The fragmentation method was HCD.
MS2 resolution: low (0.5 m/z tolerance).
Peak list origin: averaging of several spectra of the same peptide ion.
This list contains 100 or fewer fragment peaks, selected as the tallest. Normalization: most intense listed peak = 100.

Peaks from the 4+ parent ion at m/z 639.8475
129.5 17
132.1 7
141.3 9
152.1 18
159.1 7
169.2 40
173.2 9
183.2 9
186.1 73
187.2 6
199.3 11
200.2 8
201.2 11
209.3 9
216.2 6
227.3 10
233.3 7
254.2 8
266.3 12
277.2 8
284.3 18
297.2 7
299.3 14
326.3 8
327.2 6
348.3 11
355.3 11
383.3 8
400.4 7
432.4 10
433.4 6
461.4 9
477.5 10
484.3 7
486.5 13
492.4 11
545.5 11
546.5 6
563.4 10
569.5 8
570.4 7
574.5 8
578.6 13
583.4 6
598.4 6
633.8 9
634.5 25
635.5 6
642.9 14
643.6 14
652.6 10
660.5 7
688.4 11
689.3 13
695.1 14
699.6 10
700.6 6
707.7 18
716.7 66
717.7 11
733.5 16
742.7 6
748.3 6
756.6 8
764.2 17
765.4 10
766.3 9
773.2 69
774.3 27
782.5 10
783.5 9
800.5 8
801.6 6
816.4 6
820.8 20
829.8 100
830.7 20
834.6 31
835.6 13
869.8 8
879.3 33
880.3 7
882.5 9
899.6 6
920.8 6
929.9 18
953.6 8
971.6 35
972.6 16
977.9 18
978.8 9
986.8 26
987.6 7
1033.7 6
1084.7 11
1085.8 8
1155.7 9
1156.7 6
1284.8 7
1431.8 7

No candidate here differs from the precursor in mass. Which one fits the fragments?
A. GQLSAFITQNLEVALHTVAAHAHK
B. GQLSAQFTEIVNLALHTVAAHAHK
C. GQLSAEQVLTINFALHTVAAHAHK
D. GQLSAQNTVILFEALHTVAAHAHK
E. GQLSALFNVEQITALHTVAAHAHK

D. b and y ion matches: 19 for A, 18 for B, 17 for C, 27 for D and 19 for E.

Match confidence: 99%
Marked peaks: 169.2 [b2-NH3], 186.1 [b2], 266.3 [y2-H2O], 284.3 [y2], 299.3 [b3], 355.3 [y3], 486.5 [y9(2+)], 492.4 [y4], 545.5 [y5-H2O], 563.4 [y5], 578.6 [y11(2+)], 634.5 [y6], 635.5 [y6 13C], 642.9 [y12(2+)], 716.7 [y13(2+)], 733.5 [y7], 773.2 [y14(2+)], 782.5 [b8-H2O], 800.5 [b8], 816.4 [y8-H2O], 829.8 [y15(2+)], 834.6 [y8], 835.6 [y8 13C], 879.3 [y16(2+)], 882.5 [b9-NH3], 899.6 [b9], 929.9 [y17(2+)], 971.6 [y9], 972.6 [y9 13C], 986.8 [y18(2+)], 1084.7 [y10], 1085.8 [y10 13C], 1155.7 [y11], 1156.7 [y11 13C], 1284.8 [y12], 1431.8 [y13]